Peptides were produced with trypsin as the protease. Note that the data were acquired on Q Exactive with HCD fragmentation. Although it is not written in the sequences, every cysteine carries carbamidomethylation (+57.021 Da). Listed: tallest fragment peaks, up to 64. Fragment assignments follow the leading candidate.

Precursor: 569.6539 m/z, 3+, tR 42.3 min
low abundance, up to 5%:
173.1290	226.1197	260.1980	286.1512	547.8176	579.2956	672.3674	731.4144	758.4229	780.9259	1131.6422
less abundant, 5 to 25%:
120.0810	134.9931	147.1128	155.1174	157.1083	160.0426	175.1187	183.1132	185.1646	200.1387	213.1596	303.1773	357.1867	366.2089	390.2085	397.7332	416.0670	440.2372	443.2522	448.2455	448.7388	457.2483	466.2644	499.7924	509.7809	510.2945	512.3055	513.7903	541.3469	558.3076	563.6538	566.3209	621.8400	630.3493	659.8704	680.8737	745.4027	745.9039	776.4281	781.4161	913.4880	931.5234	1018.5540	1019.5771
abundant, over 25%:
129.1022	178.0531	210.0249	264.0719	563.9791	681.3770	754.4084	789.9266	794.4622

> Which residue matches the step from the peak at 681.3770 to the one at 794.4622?
The separation is 113.0852, consistent with leucine or isoleucine (L/I) at residue mass 113.0841.

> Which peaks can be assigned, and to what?
789.9266 is y13^2+, 681.3770 is y5, 754.4084 is y12^2+, 563.9791 is prec-NH3^3+, 794.4622 is y6, 457.2483 is b8^2+, 440.2372 is y3, 680.8737 is y11^2+, 513.7903 is b9^2+, 1018.5540 is y8, 175.1187 is y1, 931.5234 is y7, 466.2644 is y7^2+, 120.0810 is imm F, 913.4880 is b8, 776.4281 is b7, 563.6538 is prec-H2O^3+, 303.1773 is y2, 630.3493 is y10^2+, 397.7332 is y6^2+, 781.4161 is y13-NH3^2+, 566.3209 is y9^2+, 200.1387 is b2, 509.7809 is y8^2+, 448.2455 is b8-H2O^2+, 621.8400 is y10-NH3^2+, 183.1132 is b2-NH3, 448.7388 is b8-NH3^2+, 745.9039 is y12-NH3^2+, 558.3076 is b5-H2O, 157.1083 is y1-H2O, 745.4027 is y12-H2O^2+, 1131.6422 is y9, 780.9259 is y13-H2O^2+, 758.4229 is b7-H2O, 286.1512 is y2-NH3, 672.3674 is b6-NH3

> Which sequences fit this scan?
- KAFTQLSHLIQHQR - 0.99

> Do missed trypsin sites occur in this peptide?
The number of missed sites is 1: after K1.